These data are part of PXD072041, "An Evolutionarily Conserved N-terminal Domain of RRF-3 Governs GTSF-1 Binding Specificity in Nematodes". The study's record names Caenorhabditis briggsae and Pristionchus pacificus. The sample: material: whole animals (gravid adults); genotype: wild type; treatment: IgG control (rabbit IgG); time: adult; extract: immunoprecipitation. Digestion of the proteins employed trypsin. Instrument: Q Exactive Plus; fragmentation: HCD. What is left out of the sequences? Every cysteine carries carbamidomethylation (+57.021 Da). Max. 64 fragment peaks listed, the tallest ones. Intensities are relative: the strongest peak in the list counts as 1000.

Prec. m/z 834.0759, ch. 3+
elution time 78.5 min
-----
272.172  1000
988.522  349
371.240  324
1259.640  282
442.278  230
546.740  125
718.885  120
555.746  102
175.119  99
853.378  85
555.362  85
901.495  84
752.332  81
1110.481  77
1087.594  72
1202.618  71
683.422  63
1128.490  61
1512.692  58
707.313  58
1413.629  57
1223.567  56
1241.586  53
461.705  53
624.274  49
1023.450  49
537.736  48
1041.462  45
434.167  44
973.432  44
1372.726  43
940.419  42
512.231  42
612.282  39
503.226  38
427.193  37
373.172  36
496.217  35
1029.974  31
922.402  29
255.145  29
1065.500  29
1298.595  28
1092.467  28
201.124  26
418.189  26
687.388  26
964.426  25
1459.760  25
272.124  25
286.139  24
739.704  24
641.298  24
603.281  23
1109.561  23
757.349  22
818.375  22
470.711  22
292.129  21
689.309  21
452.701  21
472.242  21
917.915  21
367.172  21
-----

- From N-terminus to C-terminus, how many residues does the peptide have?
  Residues: 23.

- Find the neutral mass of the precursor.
  Result 2499.206 Da; calc: (m/z − 1.00728) × 3.

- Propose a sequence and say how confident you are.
  ASHAEQQTSTSLGDVSW(diox)QIAVPR 90%

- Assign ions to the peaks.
  175.119: y1+ | 201.124: SL internal | 255.145: y2-NH3+ | 272.124: GDV internal | 272.172: y2+ | 286.139: LGD internal | 367.172: b4+ | 371.240: y3+ | 373.172: SLGD internal | 418.189: b8-H2O++ | 427.193: b8++ | 434.167: SW(diox)Q internal | 442.278: y4+ | 461.705: b9-H2O++ | 470.711: b9++ | 496.217: b5+ | 512.231: b10-H2O++ | 555.362: y5+ | 555.746: b11-H2O++ | 612.282: b12-H2O++ | 624.274: b6+ | 641.298: b13-NH3++ | 683.422: y6+ | 707.313: b14++ | 752.332: b7+ | 853.378: b8+ | 901.495: y7+ | 922.402: b9-H2O+ | 940.419: b9+ | 964.426: b18-H2O++ | 973.432: b18++ | 988.522: y8+ | 1023.450: b10-H2O+ | 1029.974: b19++ | 1041.462: b10+ | 1065.500: b20++ | 1087.594: y9+ | 1110.481: b11-H2O+ | 1128.490: b11+ | 1202.618: y10+ | 1223.567: b12-H2O+ | 1241.586: b12+ | 1259.640: y11+ | 1298.595: b13+ | 1372.726: y12+ | 1413.629: b14+ | 1459.760: y13+ | 1512.692: b15+

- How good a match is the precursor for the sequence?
  theoretical_mz=834.0736; error=+2.7 ppm.